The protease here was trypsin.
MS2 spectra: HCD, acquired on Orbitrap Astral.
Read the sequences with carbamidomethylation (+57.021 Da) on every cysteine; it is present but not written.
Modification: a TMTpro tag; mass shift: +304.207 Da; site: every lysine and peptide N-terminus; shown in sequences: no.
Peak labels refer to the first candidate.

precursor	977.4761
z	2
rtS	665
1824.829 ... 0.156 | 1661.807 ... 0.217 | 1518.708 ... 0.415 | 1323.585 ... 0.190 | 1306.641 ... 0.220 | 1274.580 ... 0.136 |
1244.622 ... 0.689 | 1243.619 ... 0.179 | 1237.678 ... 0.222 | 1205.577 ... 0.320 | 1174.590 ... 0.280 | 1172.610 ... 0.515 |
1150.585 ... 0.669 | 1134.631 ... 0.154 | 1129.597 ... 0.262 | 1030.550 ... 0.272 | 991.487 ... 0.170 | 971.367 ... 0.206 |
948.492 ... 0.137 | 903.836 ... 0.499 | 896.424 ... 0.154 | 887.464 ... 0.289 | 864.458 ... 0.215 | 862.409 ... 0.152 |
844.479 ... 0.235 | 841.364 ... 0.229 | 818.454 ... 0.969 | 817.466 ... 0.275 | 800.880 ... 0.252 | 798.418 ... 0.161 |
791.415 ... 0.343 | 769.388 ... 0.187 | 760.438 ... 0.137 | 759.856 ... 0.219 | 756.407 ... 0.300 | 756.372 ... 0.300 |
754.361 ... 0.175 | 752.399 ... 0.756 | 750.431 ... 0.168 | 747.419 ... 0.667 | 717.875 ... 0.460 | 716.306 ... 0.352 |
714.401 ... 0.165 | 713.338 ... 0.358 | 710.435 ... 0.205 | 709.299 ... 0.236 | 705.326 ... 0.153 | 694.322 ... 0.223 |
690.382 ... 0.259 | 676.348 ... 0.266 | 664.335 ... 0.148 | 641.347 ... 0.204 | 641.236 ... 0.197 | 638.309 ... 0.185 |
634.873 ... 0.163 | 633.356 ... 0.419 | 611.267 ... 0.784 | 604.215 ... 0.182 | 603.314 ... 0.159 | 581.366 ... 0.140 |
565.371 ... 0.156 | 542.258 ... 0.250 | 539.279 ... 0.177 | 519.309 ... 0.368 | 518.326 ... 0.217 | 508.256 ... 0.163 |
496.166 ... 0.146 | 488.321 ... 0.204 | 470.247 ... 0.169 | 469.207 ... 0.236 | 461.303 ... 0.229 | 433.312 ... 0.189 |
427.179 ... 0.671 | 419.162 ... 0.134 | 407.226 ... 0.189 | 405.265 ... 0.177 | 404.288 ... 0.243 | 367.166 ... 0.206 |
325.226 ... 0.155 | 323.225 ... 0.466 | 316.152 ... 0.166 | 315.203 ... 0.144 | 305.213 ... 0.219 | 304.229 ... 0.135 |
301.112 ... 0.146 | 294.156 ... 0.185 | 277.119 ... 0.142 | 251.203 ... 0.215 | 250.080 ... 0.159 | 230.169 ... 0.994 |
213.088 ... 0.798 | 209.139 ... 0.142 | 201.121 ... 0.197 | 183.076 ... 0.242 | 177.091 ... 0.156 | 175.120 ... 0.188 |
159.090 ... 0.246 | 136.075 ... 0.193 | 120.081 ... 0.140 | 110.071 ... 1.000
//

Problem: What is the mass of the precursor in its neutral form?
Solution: Computed: 1952.938 Da. Method: (m/z − 1.00728) × 2.

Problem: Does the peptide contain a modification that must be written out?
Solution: No, none to report.

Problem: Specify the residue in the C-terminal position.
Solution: W, tryptophan.

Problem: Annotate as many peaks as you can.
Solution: 110.071: Imm-H | 159.090: Imm-W | 294.156: internal VHG | 305.213: tag ion | 404.288: b1 | 427.179: internal PDVD | 519.309: b2 | 611.267: y5 | 747.419: b4 | 769.388: b12++ | 818.454: b5 | 1030.550: b7 | 1129.597: b8 | 1244.622: b9

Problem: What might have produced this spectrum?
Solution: VDIDAPDVDVHGPDW
ID confidence: almost certain, 99%

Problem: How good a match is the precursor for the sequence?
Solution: The theoretical m/z is 977.4793, which gives an error of -3.3 ppm.